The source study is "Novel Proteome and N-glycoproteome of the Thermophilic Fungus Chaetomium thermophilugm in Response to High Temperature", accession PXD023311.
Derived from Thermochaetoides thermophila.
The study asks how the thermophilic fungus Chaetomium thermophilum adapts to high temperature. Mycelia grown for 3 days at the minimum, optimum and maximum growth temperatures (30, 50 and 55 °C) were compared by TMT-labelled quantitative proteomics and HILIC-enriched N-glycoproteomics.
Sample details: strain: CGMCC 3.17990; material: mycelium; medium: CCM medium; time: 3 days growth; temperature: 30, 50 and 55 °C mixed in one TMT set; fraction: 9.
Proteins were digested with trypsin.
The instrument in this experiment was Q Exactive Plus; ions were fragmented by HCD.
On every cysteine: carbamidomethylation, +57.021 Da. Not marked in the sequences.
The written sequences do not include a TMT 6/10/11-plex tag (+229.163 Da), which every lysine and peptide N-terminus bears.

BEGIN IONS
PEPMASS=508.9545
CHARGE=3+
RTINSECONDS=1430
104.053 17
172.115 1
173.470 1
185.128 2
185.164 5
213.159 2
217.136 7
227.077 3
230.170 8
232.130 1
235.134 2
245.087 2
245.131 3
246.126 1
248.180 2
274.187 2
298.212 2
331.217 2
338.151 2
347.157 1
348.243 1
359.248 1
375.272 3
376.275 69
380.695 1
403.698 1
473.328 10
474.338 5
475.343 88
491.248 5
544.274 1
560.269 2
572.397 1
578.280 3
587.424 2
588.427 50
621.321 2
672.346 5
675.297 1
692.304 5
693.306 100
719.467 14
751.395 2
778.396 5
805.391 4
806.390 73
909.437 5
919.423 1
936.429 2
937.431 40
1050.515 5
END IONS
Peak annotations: 693.306 [b4] | 475.343 [y2] | 806.390 [b5] | 376.275 [y1] | 588.427 [y3] | 937.431 [b6] | 104.053 [M immonium] | 719.467 [y4] | 230.170 [whole tag] | 217.136 [int LM-CO] | 491.248 [b2] | 909.437 [a6] | 778.396 [a5] | 185.164 [int LV-CO] | 1050.515 [b7] | 578.280 [b3] | 245.131 [int LM] | 331.217 [b1] | 560.269 [b3-H2O] | 213.159 [int LV] | 675.297 [b4-H2O] | 359.248 [y1-NH3] | 919.423 [b6-H2O]
Proposed sequence: TCSDLMLVK [confident]
Formula: C60[13C]8H119N13[15N]2O19S2
Theoretical neutral mass: 1523.8457 Da
Precursor error: -2.7 ppm
Cleavages seen: 8 of 8
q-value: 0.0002
Measured neutral mass: 1523.842 Da